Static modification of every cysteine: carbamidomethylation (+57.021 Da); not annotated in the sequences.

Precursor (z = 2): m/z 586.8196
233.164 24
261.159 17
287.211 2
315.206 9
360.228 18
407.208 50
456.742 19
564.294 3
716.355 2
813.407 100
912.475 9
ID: FLVPPQESQK [strong, 90%]
PTMs: none; Theoretical neutral mass: 1171.6237 Da; Precursor error: +0.8 ppm; Backbone bonds with an ion: 3 of 9; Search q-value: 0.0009
Annotation:
233.164 24 a2+
261.159 17 b2+
287.211 2 ?
315.206 9 ?
360.228 18 b3+
407.208 50 y7++
456.742 19 y8++
564.294 3 ?
716.355 2 y6+
813.407 100 y7+
912.475 9 y8+

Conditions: Proteolysis: trypsin. Run on LTQ Orbitrap, fragmented with CID.